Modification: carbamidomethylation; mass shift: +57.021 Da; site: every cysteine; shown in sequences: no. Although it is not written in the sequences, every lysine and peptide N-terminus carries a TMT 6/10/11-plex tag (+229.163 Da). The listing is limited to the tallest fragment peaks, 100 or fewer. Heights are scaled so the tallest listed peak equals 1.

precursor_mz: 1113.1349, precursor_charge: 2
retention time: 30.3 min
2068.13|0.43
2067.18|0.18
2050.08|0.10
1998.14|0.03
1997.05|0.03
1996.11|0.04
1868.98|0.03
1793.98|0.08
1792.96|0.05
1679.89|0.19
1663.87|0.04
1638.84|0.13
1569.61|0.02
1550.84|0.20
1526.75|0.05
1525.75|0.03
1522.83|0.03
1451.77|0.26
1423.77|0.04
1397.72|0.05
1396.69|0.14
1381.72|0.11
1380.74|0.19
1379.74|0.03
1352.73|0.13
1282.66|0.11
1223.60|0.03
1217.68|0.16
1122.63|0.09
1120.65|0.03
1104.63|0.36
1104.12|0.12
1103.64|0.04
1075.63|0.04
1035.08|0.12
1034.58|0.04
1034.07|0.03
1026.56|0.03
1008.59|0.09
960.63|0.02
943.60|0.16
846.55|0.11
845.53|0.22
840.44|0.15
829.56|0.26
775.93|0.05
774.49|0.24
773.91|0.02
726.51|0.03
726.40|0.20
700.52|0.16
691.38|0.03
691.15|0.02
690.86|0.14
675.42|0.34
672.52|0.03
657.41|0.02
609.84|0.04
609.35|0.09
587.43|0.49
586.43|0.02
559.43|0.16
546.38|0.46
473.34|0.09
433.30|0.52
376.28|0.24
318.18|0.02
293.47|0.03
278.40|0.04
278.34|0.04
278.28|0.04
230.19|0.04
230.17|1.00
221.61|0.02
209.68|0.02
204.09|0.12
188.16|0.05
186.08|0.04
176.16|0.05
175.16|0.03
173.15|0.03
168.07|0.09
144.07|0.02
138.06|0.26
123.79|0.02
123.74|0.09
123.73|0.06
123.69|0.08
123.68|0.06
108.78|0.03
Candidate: KLENCNYAVELGK
Reliability: leaning
Competing matches: KIENCNYAVELGK (doubtful)
Measured neutral mass: 2224.255 Da
Peak labels (best match): whole tag at 230.17 | y2 at 433.30 | b1 at 587.43 | y3 at 546.38 | precursor-NH3++ at 1104.63 | y4 at 675.42 | b3 at 829.56 | b8 at 1451.77 | y1 at 376.28 | y5 at 774.49 | y6 at 845.53 | b9 at 1550.84 | b8++ at 726.40 | b7 at 1380.74 | b10 at 1679.89 | b6 at 1217.68 | b4 at 943.60 | b2 at 700.52 | a1 at 559.43 | b10++ at 840.44 | b7++ at 690.86 | y12 at 1638.84 | precursor-H2O++ at 1104.12 | y9 at 1282.66 | y8 at 1122.63 | b6++ at 609.35 | y7 at 1008.59 | b9++ at 775.93 | b11 at 1792.96 | y11 13C at 1526.75 | b5 at 1103.64 | a5 at 1075.63 | a2 at 672.52 | y11 at 1525.75 | y4-H2O at 657.41

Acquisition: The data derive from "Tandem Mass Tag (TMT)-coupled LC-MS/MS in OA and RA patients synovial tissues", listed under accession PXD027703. Organism(s): Homo sapiens. Sample conditions: run type: fraction series; material: synovial tissue; mixed groups: rheumatoid arthritis pools and osteoarthritis pools; extract: high pH reversed-phase peptide fraction. Protein cleavage by trypsin. Spectra were acquired by HCD fragmentation; the instrument was Q Exactive.